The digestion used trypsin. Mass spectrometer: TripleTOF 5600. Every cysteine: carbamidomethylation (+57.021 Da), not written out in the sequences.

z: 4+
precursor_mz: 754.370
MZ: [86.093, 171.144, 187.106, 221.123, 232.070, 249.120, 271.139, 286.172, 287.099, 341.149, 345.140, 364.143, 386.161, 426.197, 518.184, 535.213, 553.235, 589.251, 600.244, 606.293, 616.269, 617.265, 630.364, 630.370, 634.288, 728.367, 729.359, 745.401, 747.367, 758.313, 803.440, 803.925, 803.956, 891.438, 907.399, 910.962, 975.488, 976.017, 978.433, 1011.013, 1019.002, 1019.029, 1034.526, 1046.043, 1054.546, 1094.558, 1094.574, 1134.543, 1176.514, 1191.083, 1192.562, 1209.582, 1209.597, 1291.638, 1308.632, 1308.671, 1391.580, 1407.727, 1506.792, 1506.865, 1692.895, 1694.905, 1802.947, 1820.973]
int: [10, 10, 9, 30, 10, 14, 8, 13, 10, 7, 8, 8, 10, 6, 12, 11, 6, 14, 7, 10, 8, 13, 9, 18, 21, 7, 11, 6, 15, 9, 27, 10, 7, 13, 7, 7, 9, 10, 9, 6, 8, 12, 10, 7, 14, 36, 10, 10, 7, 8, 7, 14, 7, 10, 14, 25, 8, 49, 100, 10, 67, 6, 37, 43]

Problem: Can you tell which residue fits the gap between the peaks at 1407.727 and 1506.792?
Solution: The separation is 99.065, consistent with valine (V) at residue mass 99.068.

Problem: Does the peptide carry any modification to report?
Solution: Negative.

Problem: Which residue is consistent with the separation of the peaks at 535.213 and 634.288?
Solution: The difference is 99.075, which corresponds to valine (V), residue mass 99.068.

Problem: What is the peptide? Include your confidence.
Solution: TFDNGVICASEQSVVVVDSVYDAVRER - confident

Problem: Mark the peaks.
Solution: internal-SV = 187.106; b2 = 249.120; internal-NGV = 271.139; internal-DNG = 287.099; internal-SEQ = 345.140; b5-NH3 = 518.184; b5 = 535.213; a6 = 606.293; b6-H2O = 616.269; b6-NH3 = 617.265; y5 = 630.370; b6 = 634.288; y6-NH3 = 728.367; b7-H2O = 729.359; y6 = 745.401; b7 = 747.367; y14++ = 803.440; y7-NH3 = 891.438; b8 = 907.399; y16++ = 910.962; y17++ = 975.488; b9 = 978.433; y18++ = 1019.029; y19++ = 1054.546; y9 = 1094.558; y20++ = 1134.543; b11-H2O = 1176.514; y21++ = 1191.083; y10-NH3 = 1192.562; y10 = 1209.582; y11-NH3 = 1291.638; y11 = 1308.671; b13-H2O = 1391.580; y12 = 1407.727; y13 = 1506.792; y15 = 1692.895; y16-H2O = 1802.947; y16 = 1820.973